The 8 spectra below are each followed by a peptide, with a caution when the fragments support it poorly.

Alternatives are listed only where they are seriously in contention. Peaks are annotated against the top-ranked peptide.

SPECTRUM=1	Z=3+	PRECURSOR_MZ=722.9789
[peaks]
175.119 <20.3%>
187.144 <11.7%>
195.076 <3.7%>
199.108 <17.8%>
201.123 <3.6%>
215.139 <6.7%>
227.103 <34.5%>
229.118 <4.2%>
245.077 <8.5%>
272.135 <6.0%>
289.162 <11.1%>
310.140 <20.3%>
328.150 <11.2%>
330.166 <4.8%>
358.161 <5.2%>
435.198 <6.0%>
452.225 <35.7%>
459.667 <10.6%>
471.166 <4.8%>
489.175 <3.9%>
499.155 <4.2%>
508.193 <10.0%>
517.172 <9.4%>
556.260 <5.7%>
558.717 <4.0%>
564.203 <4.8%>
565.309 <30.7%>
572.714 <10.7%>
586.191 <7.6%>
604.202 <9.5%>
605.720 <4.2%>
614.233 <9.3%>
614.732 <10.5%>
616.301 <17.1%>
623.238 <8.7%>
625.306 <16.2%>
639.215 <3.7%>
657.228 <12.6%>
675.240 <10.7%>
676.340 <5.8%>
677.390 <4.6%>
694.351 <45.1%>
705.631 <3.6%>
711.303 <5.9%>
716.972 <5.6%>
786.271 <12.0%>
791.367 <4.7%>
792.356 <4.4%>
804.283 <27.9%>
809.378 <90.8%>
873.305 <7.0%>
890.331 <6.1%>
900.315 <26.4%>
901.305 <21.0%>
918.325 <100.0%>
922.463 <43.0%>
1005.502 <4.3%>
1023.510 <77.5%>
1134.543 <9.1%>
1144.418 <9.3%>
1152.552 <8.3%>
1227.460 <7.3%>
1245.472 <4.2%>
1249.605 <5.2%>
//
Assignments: 175.119 = y1 +R, 289.162 = y2 +N, 452.225 = y3 +Y, 565.309 = y4 +I, 694.351 = y5 +E, 809.378 = y6 +D, 922.463 = y7 +L, 1023.510 = y8 +T, 1152.552 = y9 +E, 1249.605 = y10 +P, 625.306 = y10^2+, 517.172 = b4, 604.202 = b5 +S, 675.240 = b6 +A, 804.283 = b7 +E, 918.325 = b8 +N, 459.667 = b8^2+, 508.193 = b9^2+ +P, 1144.418 = b10 +E, 572.714 = b10^2+, 1245.472 = b11 +T, 623.238 = b11^2+, 272.135 = y2-NH3, 435.198 = y3-NH3, 676.340 = y5-H2O, 791.367 = y6-H2O, 792.356 = y6-NH3, 1005.502 = y8-H2O, 1134.543 = y9-H2O, 616.301 = y10-H2O^2+, 499.155 = b4-H2O, 586.191 = b5-H2O, 657.228 = b6-H2O, 786.271 = b7-H2O, 900.315 = b8-H2O, 901.305 = b8-NH3, 564.203 = b10-NH3^2+, 1227.460 = b11-H2O, 614.233 = b11-H2O^2+, 489.175 = a4, 890.331 = a8, 716.972 = precursor-H2O^3+, 187.144 = internal-TL-CO, 199.108 = internal-PE-CO, 201.123 = internal-LD-CO, 215.139 = internal-TL, 227.103 = internal-PE, 229.118 = internal-LD, 245.077 = internal-DE, 310.140 = internal-PET-H2O, 328.150 = internal-PET, 330.166 = internal-TLD, 358.161 = internal-LDE, 556.260 = internal-PETLD, 614.732 = b11-H2O^2+ isotope
Best match: EM[Dioxidation]SHSAENPETLDEIYNR, good

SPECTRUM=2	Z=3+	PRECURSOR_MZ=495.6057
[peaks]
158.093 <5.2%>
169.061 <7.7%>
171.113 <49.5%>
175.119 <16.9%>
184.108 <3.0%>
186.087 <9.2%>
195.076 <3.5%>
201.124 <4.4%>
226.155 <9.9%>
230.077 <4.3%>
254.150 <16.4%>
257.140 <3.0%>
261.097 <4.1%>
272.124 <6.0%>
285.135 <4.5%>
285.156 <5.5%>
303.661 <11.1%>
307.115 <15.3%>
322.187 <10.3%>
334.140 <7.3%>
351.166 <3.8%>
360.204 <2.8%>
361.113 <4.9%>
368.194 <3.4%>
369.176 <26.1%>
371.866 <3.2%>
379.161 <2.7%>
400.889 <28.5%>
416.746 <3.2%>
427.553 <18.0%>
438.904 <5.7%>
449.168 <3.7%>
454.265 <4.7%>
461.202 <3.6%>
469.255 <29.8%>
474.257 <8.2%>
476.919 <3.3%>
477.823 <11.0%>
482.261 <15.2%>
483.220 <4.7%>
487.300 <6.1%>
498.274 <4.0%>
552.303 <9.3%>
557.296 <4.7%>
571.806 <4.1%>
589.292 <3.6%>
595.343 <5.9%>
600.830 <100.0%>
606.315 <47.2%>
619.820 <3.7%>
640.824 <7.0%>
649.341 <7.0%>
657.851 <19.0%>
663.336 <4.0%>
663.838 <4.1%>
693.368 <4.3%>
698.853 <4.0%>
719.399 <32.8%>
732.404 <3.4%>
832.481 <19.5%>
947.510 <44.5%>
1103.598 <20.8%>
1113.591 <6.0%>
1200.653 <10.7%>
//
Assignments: 175.119 = y1 +R, 322.187 = y2 +F, 469.255 = y3 +F, 606.315 = y4 +H, 303.661 = y4^2+, 719.399 = y5 +I, 360.204 = y5^2+, 832.481 = y6 +I, 416.746 = y6^2+, 947.510 = y7 +D, 474.257 = y7^2+, 1103.598 = y8 +K[Formyl], 552.303 = y8^2+, 1200.653 = y9 +P, 600.830 = y9^2+, 400.889 = y9^3+, 657.851 = y10^2+ +N, 438.904 = y10^3+, 693.368 = y11^2+ +A, 171.113 = b2 +VA, 285.156 = b3 +N, 158.093 = y1-NH3, 589.292 = y4-NH3, 649.341 = y10-NH3^2+, 186.087 = internal-AN, 226.155 = internal-PK[Formyl]-CO, 254.150 = internal-PK[Formyl], 257.140 = internal-HF-CO, 272.124 = internal-K[Formyl]D, 285.135 = internal-HF, 368.194 = internal-NPK[Formyl], 369.176 = internal-PK[Formyl]D, 482.261 = internal-PK[Formyl]DI, 483.220 = internal-NPK[Formyl]D, 595.343 = internal-PK[Formyl]DII, 732.404 = internal-PK[Formyl]DIIH
Best match: VANPK[Formyl]DIIHFFR, good

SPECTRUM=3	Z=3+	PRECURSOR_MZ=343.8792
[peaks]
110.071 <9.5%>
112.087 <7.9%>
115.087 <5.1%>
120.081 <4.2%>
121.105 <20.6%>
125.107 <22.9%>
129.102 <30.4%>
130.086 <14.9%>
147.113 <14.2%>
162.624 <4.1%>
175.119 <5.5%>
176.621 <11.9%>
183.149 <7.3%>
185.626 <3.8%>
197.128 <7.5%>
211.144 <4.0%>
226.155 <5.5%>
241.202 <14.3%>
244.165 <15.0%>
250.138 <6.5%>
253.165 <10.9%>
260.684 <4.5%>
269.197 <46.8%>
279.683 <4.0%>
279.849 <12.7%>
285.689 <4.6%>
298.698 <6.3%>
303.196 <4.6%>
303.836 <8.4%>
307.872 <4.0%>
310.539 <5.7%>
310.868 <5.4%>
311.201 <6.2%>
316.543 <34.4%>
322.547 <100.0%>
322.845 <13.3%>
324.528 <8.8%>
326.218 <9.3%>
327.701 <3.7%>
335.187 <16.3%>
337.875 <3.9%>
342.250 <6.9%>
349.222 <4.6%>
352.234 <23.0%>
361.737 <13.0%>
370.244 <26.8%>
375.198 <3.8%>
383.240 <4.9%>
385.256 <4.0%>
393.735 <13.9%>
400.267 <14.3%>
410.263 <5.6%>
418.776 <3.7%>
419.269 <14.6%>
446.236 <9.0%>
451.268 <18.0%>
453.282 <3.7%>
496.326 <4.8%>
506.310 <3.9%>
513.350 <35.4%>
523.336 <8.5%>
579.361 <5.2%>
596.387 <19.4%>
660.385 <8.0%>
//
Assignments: 147.113 = y1 +K, 244.165 = y2 +P, 400.267 = y3 +R, 513.350 = y4 +L, 451.268 = y7^2+ +VTM[Carbamidomethyl], 393.735 = b6^2+, 129.102 = y1-H2O, 130.086 = y1-NH3, 226.155 = y2-H2O, 383.240 = y3-NH3, 496.326 = y4-NH3, 211.144 = b2-NH3, 250.138 = b4-H2O^2+, 337.875 = precursor-H2O^3+, 112.087 = immonium R-NH3
Best match: KVTM[Carbamidomethyl]LRPK, fair

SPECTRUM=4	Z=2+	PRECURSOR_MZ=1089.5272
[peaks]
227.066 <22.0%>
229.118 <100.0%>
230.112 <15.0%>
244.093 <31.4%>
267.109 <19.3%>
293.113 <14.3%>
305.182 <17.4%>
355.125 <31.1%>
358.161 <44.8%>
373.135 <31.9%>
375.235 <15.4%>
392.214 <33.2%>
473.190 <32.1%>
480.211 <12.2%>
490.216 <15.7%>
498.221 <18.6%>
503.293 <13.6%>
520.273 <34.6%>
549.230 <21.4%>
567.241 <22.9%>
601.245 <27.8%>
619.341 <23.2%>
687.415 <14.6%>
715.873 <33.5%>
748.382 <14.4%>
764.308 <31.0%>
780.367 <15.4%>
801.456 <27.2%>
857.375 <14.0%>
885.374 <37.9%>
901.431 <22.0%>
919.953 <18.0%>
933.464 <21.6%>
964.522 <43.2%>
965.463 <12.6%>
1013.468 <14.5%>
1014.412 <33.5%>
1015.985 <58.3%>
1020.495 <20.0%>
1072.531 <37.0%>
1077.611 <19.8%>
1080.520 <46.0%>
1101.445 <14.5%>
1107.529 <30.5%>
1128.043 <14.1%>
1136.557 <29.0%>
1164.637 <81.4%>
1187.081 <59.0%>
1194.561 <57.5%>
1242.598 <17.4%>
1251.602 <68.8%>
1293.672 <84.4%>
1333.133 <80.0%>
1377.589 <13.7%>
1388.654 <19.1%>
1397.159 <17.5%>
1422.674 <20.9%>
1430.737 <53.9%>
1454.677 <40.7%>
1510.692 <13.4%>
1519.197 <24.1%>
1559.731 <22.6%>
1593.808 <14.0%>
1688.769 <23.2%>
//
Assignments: 375.235 = y3 +SLR, 503.293 = y4 +Q, 687.415 = y6 +AL, 801.456 = y7 +N, 964.522 = y8 +Y, 1077.611 = y9 +L, 1164.637 = y10 +S, 1293.672 = y11 +E, 1430.737 = y12 +H, 715.873 = y12^2+, 1593.808 = y13 +Y, 919.953 = y16^2+ +GTS, 229.118 = b2 +EV, 498.221 = b5 +E[Dehydrated]GT, 885.374 = b8 +SYH, 1014.412 = b9 +E, 1101.445 = b10 +S, 1377.589 = b12 +LY, 480.211 = b5-H2O, 567.241 = b6-H2O, 857.375 = a8, 1080.520 = precursor-H2O^2+, 267.109 = internal-HE
Best match: EVE[Dehydrated]GTSYHESLYNALQSLR, tentative / EVEGT[Dehydrated]SYHESLYNALQSLR, speculative / EVEGTS[Dehydrated]YHESLYNALQSLR, speculative
Positional isomers that this scan does not fully resolve.

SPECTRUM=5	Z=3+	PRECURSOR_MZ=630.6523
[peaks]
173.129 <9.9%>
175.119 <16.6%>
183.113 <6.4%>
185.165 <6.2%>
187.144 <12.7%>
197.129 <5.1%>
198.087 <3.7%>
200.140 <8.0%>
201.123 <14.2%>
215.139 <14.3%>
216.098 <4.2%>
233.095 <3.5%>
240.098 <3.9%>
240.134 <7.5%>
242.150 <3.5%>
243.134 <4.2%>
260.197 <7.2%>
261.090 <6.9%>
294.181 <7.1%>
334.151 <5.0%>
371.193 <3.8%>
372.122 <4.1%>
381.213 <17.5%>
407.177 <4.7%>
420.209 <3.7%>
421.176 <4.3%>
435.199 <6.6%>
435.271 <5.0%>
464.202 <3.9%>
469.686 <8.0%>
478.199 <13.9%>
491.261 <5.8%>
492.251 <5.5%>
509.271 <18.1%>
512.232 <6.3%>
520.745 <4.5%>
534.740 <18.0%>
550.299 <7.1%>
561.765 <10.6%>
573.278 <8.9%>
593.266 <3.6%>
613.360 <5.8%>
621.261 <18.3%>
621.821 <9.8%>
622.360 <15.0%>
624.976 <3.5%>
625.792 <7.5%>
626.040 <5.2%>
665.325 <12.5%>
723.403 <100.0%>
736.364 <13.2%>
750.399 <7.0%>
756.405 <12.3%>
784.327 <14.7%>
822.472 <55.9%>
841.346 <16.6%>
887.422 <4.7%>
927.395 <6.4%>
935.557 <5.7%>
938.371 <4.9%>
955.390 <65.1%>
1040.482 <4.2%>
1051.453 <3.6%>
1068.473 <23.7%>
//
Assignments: 294.181 = y2 +FK, 381.213 = y3 +S, 509.271 = y4 +Q, 622.360 = y5 +I, 723.403 = y6 +T, 822.472 = y7 +V, 935.557 = y8 +L, 334.151 = b3 +VD[Dehydrated]H, 435.199 = b4 +T, 621.261 = b6 +GE, 784.327 = b7 +Y, 841.346 = b8 +G, 421.176 = b8^2+, 955.390 = b9 +N, 478.199 = b9^2+, 1068.473 = b10 +L, 534.740 = b10^2+, 491.261 = y4-H2O, 887.422 = y16-NH3^2+, 938.371 = b9-NH3, 469.686 = b9-NH3^2+, 1051.453 = b10-NH3, 625.792 = b12-H2O^2+, 593.266 = a6, 927.395 = a9, 1040.482 = a10, 624.976 = precursor-NH3^3+, 173.129 = internal-VT-CO, 183.113 = internal-VT-H2O, 187.144 = internal-TI-CO, 197.129 = internal-TI-H2O, 198.087 = internal-QS-H2O, 201.123 = internal-VT, 215.139 = internal-TI, 216.098 = internal-QS, 242.150 = internal-IQ
Best match: VD[Dehydrated]HTGEYGNLVTIQSFK, fair / VDHT[Dehydrated]GEYGNLVTIQSFK, speculative / VDHTGE[Dehydrated]YGNLVTIQSFK, speculative
Positional isomers that this scan does not fully resolve.

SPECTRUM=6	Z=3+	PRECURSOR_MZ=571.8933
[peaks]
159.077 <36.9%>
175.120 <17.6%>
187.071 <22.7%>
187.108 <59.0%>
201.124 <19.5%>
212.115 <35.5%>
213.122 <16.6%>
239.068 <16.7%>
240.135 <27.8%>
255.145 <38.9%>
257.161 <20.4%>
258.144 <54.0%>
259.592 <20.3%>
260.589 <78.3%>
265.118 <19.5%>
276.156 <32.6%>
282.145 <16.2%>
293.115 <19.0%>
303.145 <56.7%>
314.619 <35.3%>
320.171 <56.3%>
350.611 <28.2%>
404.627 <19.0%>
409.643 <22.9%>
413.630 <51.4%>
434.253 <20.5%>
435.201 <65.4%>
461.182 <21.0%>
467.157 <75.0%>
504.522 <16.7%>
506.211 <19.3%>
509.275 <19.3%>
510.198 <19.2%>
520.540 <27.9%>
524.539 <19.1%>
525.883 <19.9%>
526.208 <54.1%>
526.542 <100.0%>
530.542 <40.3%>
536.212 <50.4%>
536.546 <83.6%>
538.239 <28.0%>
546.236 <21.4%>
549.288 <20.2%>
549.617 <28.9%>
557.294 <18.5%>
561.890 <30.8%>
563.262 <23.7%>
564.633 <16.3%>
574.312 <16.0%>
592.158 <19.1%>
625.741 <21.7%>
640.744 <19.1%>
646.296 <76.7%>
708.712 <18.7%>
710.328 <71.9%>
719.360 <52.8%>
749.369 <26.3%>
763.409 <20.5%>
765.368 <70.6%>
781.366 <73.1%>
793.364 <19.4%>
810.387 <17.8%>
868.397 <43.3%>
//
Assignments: 435.201 = y3 +C[Carbamidomethyl]QK, 563.262 = y4 +Q, 710.328 = y5 +F, 781.366 = y6 +A, 868.397 = y7 +S, 320.171 = b2 +YR, 467.157 = b7^2+, 257.161 = y2-H2O, 258.144 = y2-NH3, 546.236 = y4-NH3, 303.145 = b2-NH3
Best match: YRPNDFSAFQC[Carbamidomethyl]QK plus an iron(III) ion in place of three protons (+52.911 Da), site not determined, good

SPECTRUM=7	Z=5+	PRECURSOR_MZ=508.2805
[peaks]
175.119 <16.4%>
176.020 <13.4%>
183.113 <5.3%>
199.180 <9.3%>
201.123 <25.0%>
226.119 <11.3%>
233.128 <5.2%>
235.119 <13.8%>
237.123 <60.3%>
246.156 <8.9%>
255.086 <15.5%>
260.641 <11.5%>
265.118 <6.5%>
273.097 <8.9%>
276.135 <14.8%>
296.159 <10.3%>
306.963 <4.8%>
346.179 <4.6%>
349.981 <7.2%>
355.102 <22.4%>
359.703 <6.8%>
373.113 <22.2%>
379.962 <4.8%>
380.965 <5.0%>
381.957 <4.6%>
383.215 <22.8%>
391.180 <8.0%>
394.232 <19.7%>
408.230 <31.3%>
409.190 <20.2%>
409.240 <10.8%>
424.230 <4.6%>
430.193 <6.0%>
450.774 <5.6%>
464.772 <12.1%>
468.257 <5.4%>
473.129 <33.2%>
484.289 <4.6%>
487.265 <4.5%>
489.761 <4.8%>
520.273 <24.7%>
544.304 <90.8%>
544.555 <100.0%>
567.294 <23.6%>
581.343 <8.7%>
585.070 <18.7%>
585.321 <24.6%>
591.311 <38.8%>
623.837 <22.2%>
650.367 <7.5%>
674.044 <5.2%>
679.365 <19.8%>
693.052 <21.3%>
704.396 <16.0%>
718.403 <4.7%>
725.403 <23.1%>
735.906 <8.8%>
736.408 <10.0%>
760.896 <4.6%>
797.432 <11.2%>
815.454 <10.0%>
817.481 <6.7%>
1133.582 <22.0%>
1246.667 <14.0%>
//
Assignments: 175.119 = y1 +R, 246.156 = y2 +A, 383.215 = y3 +H, 520.273 = y4 +H, 260.641 = y4^2+, 591.311 = y5 +A, 296.159 = y5^2+, 704.396 = y6 +I, 817.481 = y7 +L, 409.240 = y7^2+, 1133.582 = y11, 567.294 = y11^2+, 1246.667 = y12 +I, 623.837 = y12^2+, 797.432 = y15^2+ +PHI, 650.367 = y18^3+ +GK[Carbamidomethyl]L, 674.044 = y19^3+ +A, 693.052 = y20^3+ +G, 725.403 = y21^3+ +P, 468.257 = y22^5+ +Y, 201.123 = b2 +VT, 183.113 = b2-H2O, 346.179 = b3-H2O, 226.119 = internal-PGA, 581.343 = internal-PGAGK[Carbamidomethyl]L
Best match: VTYPGAGK[Carbamidomethyl]LPHIIGGSDLIAHHAR, tentative / VTYPGAGKLPH[Carbamidomethyl]IIGGSDLIAHHAR, speculative
Positional isomers that this scan does not fully resolve.

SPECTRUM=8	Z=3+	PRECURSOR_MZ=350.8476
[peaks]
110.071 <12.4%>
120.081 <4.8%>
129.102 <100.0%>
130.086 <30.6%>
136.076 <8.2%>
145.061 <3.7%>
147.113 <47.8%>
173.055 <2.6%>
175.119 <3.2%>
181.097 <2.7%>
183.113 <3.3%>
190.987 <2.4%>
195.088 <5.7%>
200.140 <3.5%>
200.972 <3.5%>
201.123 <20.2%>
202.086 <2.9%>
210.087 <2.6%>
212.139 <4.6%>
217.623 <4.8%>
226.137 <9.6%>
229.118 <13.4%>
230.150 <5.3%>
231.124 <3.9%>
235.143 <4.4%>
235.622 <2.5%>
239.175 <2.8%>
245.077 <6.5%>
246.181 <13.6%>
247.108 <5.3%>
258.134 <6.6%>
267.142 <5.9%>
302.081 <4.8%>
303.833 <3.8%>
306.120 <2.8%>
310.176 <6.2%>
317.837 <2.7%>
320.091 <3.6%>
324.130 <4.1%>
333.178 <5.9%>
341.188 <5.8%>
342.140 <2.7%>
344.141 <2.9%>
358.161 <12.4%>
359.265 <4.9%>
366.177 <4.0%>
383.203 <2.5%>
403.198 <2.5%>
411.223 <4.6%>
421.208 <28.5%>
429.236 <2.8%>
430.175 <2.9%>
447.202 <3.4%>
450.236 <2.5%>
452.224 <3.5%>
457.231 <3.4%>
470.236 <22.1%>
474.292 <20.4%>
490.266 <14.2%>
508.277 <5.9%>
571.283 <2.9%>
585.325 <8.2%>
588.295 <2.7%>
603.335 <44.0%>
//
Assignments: none
Best match: unknown

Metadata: Species sampled: Homo sapiens. Digestion of the proteins employed trypsin. Data were collected on Orbitrap Exploris 480. The peak lists were processed by MaxQuant, which moves fragments of known charge to their 1+ m/z.